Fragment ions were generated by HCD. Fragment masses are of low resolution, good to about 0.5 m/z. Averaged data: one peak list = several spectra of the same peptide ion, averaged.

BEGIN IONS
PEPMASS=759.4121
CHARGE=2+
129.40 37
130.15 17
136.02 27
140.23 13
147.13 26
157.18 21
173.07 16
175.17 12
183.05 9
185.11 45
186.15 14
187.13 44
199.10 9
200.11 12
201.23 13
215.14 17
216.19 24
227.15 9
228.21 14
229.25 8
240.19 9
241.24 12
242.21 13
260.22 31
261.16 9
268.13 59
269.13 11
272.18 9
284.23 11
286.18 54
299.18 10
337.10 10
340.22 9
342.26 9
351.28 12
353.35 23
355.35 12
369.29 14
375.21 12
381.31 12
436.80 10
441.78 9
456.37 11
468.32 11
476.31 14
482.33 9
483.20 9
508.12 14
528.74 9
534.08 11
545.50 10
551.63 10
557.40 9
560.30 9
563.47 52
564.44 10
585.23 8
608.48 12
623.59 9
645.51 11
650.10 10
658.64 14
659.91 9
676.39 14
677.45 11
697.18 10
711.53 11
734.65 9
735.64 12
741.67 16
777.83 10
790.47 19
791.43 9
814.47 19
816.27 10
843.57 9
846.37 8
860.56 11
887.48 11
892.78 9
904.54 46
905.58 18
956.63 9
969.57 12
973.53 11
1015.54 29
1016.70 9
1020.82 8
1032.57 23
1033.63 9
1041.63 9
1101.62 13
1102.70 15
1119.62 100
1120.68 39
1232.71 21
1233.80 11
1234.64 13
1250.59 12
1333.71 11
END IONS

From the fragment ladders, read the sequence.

The precursor at m/z 759.4121 with charge 2+ has a neutral mass of 1516.810 Da.

y-ion series, C-terminus onward, starting at 19.018 (water plus a proton):
y1 147.13: +128.11 = K/Q
y2 260.22: +113.09 = L/I
y3 375.21: +114.99 = D
y4 476.31: +101.10 = T
y5 563.47: +87.16 = S
y6 676.39: +112.92 = L/I
y7 790.47: +114.08 = N
y8 904.54: +114.07 = N
y9 1032.57: +128.03 = K/Q
y10 1119.62: +87.05 = S
y11 1232.71: +113.09 = L/I
y12 1333.71: +101.00 = T
Mass difference, last y ion to MH+: 184.11 = a mass that would fit A + L/I, or P + S

Reading from the N-terminal end, the b series starts at a proton (1.007):
b2 185.11: +184.10 = a mass that would fit A + L/I, or P + S
b3 286.18: +101.07 = T

Combined: [184.10 Da]TLS(K/Q)NNLSTDL(K/Q). These steps give only the mass of each gap. Each L may be isoleucine.

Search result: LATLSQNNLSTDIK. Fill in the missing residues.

184.10 = LA (calculated 184.121)
Calculated mass 1516.810 Da; observed 1516.810 Da.

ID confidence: 99%
Peak annotations:
* 147.13 = y1
* 157.18 = a2
* 185.11 = b2
* 242.21 = y2-H2O
* 260.22 = y2
* 268.13 = b3-H2O
* 286.18 = b3
* 375.21 = y3
* 381.31 = b4-H2O
* 468.32 = b5-H2O
* 476.31 = y4
* 560.30 = y10(2+)
* 563.47 = y5
* 564.44 = y5 iso1
* 676.39 = y6
* 790.47 = y7
* 791.43 = y7 iso1
* 887.48 = y8-NH3
* 904.54 = y8
* 905.58 = y8 iso1
* 1015.54 = y9-NH3
* 1016.70 = y9-NH3 iso1
* 1032.57 = y9
* 1033.63 = y9 iso1
* 1101.62 = y10-H2O
* 1119.62 = y10
* 1120.68 = y10 iso1
* 1232.71 = y11
* 1233.80 = y11 iso1
* 1333.71 = y12